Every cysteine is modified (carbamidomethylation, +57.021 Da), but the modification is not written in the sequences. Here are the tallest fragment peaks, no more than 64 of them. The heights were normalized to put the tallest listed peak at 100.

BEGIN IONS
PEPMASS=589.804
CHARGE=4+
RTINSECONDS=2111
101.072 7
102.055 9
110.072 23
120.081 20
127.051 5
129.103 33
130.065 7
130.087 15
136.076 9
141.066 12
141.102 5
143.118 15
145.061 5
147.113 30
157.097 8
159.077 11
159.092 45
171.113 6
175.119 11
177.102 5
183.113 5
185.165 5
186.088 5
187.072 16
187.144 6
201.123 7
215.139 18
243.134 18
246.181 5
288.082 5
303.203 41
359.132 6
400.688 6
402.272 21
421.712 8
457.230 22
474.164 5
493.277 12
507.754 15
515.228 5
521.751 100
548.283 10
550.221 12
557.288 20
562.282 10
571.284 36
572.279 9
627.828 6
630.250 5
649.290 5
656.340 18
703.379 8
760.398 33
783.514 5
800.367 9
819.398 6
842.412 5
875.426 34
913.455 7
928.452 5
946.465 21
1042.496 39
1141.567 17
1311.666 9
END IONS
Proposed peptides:
- LEIHPHDAEVLGVADGDWVGVK 0.99
Mods: none
Chemical formula: C106H162N28O33
Monoisotopic mass: 2355.1859 Da
Intensity explained: 77%
Bond coverage: 16 of 21
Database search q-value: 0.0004
Peaks accounted for: 147.11 (y1), 246.18 (y2), 303.20 (y3), 402.27 (y4), 703.38 (y6), 760.40 (y7), 875.43 (y8), 946.47 (y9), 243.13 (b2), 493.28 (b4), 842.41 (b7), 421.71 (b7++), 913.46 (b8), 457.23 (b8++), 1042.50 (b9), 521.75 (b9++), 1141.57 (b10), 571.28 (b10++), 627.83 (b11++), 1311.67 (b12), 656.34 (b12++), 129.10 (y1-H2O), 130.09 (y1-NH3), 928.45 (y9-H2O), 562.28 (b10-H2O++), 215.14 (a2), 143.12 (internal LG-CO), 157.10 (internal GV), 159.08 (internal DA-CO), 171.11 (internal LG), 187.07 (internal DA), 288.08 (internal DGD), 359.13 (internal GDW), 474.16 (internal DGDW), 649.29 (internal PHDAEV), 102.06 (immonium E), 110.07 (immonium H), 159.09 (immonium W)

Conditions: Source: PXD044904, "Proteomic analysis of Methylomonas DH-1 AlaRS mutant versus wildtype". Species: Methylomonas sp. Sample details: strain: DH-1; material: cells; medium: nitrate mineral salts medium with 20% methane. Protease for the digest: trypsin. Tandem mass spectra were obtained on Q Exactive Plus by means of HCD fragmentation.